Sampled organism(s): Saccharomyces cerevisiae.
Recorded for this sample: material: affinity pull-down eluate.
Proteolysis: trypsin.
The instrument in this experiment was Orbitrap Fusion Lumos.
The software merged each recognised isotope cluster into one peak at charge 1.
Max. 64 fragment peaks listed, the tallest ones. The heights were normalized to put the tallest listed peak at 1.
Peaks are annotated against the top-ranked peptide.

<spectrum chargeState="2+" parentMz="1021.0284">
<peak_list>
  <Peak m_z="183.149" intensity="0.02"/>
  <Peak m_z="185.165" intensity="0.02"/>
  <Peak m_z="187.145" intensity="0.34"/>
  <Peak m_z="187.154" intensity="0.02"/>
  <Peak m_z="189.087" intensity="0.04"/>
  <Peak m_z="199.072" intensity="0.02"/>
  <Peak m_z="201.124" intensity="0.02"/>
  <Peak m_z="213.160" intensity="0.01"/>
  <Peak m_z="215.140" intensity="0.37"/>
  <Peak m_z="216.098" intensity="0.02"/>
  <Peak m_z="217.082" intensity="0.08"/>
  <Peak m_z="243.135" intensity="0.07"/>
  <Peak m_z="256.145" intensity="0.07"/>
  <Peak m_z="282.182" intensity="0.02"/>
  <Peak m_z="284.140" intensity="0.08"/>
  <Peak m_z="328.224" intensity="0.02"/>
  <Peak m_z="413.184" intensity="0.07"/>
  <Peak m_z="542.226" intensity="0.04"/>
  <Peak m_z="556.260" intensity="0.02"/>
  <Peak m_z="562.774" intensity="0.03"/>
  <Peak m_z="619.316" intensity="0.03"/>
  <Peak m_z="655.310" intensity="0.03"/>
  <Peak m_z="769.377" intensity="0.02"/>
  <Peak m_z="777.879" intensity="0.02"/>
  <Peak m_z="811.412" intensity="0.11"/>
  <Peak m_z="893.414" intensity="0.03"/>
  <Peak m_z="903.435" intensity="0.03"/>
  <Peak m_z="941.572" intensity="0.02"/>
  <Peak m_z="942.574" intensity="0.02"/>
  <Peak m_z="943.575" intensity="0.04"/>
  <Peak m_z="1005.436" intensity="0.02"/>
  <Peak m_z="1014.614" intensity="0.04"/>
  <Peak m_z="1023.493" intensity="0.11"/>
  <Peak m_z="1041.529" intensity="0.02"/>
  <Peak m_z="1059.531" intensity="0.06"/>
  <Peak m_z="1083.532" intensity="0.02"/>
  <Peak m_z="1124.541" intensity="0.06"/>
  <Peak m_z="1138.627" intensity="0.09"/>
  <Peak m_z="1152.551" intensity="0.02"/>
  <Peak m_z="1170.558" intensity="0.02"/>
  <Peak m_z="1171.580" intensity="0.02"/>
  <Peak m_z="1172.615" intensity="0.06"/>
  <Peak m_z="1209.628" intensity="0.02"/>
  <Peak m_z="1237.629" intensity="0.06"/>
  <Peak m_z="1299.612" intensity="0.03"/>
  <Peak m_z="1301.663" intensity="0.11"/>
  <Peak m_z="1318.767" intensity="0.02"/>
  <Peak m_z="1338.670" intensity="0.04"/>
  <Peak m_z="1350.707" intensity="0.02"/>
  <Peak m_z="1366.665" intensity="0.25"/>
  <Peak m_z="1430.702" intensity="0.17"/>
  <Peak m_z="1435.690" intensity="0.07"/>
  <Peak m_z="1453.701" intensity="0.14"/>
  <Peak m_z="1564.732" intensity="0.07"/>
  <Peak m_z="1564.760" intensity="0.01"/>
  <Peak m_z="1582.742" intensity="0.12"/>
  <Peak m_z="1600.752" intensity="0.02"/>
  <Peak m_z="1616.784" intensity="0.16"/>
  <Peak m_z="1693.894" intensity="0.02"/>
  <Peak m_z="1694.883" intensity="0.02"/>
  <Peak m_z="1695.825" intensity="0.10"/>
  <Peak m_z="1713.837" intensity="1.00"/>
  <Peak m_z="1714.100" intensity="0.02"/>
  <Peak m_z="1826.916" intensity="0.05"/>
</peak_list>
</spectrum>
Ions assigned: {"y8": 903.435, "y9": 1059.531, "y10": 1172.615, "y11": 1301.663, "y12": 1430.702, "y13": 1616.784, "y14": 1713.837, "y15": 1826.916, "b2": 215.140, "b3": 328.224, "b9": 1138.627, "b11": 1350.707, "b14": 1693.894, "y2-H2O": 243.135, "y9-H2O": 1041.529, "y14-H2O": 1695.825, "a2": 187.145, "int DT-CO": 189.087, "int DT-H2O": 199.072, "int DT": 217.082, "int PW-CO": 256.145, "int PW": 284.140, "int PWE": 413.184, "int PWEE": 542.226, "int PDTLE": 556.260, "int PWEEL": 655.310, "int PWEELR": 811.412}
Proposed peptides:
- TIIPWEELRPDTLESEL, firm, 99%
Modifications: none
Molecular formula: C92H145N21O31
Mass error: +0.3 ppm
Intensity explained: 68%
Backbone bonds with an ion: 10 of 16
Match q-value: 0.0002
Protein match: Recombination protein 107 (REC107, P21651)
Residues: 298-314
Order not fixed by the main ion series: T1-I2, P10-D11, T12-E14, S15-L17